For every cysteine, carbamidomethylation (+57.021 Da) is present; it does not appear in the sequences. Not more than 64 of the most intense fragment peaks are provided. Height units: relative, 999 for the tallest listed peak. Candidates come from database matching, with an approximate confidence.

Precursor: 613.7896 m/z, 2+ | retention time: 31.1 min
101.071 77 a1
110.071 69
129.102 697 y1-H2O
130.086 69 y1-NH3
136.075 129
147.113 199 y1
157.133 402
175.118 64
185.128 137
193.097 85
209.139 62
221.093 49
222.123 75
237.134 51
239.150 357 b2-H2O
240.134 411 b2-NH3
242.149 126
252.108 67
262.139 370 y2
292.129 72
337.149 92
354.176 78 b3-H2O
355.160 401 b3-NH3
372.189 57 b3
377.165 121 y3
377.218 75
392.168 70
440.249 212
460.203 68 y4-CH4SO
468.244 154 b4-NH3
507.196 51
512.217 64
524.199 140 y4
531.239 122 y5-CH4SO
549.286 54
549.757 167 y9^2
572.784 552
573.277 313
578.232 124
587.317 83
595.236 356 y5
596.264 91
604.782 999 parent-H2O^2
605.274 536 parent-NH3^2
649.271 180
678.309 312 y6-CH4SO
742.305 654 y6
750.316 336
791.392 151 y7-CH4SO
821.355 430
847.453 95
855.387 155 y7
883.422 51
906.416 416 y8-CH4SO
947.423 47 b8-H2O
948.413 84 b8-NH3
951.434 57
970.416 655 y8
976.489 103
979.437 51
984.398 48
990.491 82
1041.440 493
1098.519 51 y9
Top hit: QKDIFAM(+15.99)DDK
P(correct): 99%
PTMs: oxidation on M7; Molecular formula: C52H83N13O19S; Theoretical neutral mass: 1225.5649 Da; Bond coverage: 9 of 9; Protein: Succinate--CoA ligase [GDP-forming] subunit beta, mitochondrial (SUCLG2, Q96I99); Protein positions: 270-279; Protein's organism: Homo sapiens; Observed mass: 1225.565 Da; Order taken from the database: none

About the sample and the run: The sample was obtained from Homo sapiens. Proteolysis: trypsin. Fragmentation was carried out by HCD.